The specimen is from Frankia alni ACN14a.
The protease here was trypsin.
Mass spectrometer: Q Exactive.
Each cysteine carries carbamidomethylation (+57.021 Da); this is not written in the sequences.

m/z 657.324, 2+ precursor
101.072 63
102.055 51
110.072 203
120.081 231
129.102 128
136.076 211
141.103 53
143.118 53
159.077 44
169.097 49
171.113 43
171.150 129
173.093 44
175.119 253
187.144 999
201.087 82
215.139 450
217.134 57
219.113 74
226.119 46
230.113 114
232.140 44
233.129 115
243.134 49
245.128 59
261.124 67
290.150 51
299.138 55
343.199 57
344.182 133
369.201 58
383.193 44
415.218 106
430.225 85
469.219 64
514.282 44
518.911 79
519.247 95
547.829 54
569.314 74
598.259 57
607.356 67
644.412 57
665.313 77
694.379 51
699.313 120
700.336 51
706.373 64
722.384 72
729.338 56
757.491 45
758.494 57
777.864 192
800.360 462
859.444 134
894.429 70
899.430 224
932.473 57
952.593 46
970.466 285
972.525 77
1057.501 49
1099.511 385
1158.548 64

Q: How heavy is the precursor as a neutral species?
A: Subtract 1.00728 from the m/z and multiply the result by 2: 1312.633 Da.

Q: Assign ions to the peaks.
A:
imm. E: 102.055
imm. Y: 136.076
internal AV-CO: 143.118
internal AV: 171.113
internal EA-CO: 173.093
y1: 175.119
a2: 187.144
internal EA: 201.087
b2: 215.139
internal LE: 243.134
b3: 344.182
b4: 415.218
y3: 469.219
y5: 699.313
y6: 800.360
y7: 899.430
y8: 970.466
y9: 1099.511

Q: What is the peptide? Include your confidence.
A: TLEAVTTEMYR 0.99
Likely co-fragmented peptide: FPYYLQTYGMHSIHGR/3 at m/z 657.32, with y2 232.140, b2 245.128, y3 369.201, y5 569.314, y6 706.373, y9 1057.501, y10 1158.548